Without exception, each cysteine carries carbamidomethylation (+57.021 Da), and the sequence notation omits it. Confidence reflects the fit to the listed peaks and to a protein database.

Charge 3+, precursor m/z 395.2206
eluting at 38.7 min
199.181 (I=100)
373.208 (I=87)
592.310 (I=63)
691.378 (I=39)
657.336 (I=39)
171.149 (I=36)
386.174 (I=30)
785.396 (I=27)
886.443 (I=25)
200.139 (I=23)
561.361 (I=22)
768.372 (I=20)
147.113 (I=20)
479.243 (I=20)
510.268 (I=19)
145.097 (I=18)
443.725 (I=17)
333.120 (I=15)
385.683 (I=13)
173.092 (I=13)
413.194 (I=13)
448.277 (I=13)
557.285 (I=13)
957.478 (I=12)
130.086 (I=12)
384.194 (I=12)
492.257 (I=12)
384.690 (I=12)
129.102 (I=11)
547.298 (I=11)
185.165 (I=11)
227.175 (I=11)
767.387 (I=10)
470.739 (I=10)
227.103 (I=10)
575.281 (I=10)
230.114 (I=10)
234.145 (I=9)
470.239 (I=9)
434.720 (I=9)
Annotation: 129.10 y1-H2O | 130.09 y1-NH3 | 145.10 int(AT-CO) | 147.11 y1 | 173.09 int(AT) | 199.18 a2 | 227.10 int(PE) | 227.18 b2 | 230.11 int(TQ) | 373.21 y3 | 384.19 y6-H2O++ | 384.69 y6-NH3++ | 413.19 int(QFH) | 434.72 y7-H2O++ | 443.73 y7++ | 470.24 y8-H2O++ | 470.74 y8-H2O++ isotope | 479.24 y8++ | 492.26 y4-H2O | 510.27 y4 | 657.34 y5 | 767.39 y6-H2O | 768.37 y6-NH3 | 785.40 y6 | 886.44 y7 | 957.48 y8
Candidate sequences:
* LIATQFHPEK | 99%
PTMs: none; Formula: C55H86N14O15; Calculated mass: 1182.6397 Da; Explained intensity: 64%; Bonds covered: 7 of 9; Protein: Imidazole glycerol phosphate synthase subunit HisH (hisH, Q3ZY50); Position in protein: 175-184; Protein's organism: Dehalococcoides mccartyi; Neutral mass: 1182.640 Da; Order taken from the database: P8-E9

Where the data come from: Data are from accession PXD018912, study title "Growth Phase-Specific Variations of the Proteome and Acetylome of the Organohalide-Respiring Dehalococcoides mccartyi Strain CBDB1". The sample analysed here came from Dehalococcoides mccartyi CBDB1. The study examines how the proteome and the lysine acetylome of the organohalide-respiring bacterium Dehalococcoides mccartyi strain CBDB1 change across growth phases when it grows on 1,2,3-trichlorobenzene. Triplicate cultures were harvested in exponential and stationary phase. A second experiment also covered the inoculum and a control culture without electron acceptor, alongside transcript quantification of reductive dehalogenase genes. Digestion: trypsin.